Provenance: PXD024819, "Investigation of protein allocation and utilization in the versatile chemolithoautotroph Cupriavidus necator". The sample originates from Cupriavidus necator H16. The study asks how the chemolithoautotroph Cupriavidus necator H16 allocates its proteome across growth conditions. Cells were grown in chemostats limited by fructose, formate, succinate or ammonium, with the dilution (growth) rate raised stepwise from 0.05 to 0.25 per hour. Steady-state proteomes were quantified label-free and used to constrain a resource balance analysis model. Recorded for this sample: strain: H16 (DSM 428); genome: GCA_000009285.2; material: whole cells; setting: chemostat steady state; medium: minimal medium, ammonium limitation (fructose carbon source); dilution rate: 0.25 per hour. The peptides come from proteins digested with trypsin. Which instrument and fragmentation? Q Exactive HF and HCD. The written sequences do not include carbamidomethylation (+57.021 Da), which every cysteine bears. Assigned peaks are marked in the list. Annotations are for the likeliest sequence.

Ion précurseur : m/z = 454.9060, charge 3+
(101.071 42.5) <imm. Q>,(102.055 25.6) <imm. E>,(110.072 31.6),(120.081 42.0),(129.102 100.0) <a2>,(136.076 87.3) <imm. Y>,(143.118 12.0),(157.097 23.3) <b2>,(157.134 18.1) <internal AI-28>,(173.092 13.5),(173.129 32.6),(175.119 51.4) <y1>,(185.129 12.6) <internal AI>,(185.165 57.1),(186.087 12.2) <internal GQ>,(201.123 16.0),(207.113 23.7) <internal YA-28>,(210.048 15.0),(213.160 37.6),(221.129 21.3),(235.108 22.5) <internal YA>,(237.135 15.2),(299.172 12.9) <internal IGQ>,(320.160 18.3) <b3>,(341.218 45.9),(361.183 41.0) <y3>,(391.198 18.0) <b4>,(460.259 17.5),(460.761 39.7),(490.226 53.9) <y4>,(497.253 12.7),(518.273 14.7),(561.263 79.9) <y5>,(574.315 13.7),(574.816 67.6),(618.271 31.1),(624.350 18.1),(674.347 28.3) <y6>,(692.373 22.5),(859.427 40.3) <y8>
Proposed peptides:
1. GVYAIGQIAEGER [99%]
Modified residues: none; Formula: C59H95N17O20; Error: +1.6 ppm; Bonds covered: 9 of 12; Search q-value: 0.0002; From protein: Putative methyltransferase (H16_A3682, Q0K5I2); Residues: 33-45; Protein's organism: Cupriavidus necator